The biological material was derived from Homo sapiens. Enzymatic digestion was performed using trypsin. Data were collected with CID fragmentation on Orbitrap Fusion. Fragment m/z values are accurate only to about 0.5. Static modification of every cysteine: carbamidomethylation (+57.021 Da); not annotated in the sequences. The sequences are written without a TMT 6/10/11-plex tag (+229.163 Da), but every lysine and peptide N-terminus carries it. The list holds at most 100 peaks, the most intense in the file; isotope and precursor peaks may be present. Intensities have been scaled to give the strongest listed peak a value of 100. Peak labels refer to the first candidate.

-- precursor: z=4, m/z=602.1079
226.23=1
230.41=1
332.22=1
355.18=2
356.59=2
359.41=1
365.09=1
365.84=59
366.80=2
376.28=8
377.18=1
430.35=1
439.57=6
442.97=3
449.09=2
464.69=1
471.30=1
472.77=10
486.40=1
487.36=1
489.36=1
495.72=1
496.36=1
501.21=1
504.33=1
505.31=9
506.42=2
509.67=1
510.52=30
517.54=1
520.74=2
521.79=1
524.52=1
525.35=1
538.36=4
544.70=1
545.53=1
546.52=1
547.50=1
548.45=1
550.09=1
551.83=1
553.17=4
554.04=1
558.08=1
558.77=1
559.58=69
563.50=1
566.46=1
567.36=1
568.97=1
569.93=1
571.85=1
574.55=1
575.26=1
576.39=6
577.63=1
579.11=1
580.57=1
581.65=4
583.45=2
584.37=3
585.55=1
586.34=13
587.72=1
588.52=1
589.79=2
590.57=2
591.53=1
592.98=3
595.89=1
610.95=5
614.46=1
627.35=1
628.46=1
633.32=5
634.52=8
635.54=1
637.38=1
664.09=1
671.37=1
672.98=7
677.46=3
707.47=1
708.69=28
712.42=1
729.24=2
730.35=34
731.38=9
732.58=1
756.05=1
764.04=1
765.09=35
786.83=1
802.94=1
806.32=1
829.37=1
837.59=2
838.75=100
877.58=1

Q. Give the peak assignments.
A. 376.28 y1 +K, 505.31 y2 +E, 576.39 y3 +A, 633.32 y4 +G, 730.35 y5 +P, 365.84 y5++, 538.36 b5++, 672.98 b8++ +PTA, 708.69 b9++ +A, 765.09 b10++ +L, 838.75 b11++ +M(+15.99), 377.18 y1 M+1, 506.42 y2 M+1, 731.38 y5 M+1

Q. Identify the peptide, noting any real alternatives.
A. LKEVFPTAALM(+15.99)PGAEK - very high, 99%

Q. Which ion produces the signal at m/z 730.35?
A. The peak at m/z 730.35 comes from y5, that is, the last 5 residues (PGAEK), charge 1+.

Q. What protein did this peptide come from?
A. Pseudouridine-5'-phosphatase (PUDP, Q08623), residues 82 to 97.

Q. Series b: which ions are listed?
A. b5, b8, b9, b10 and b11.

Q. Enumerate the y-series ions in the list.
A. y1, y2, y3, y4 and y5.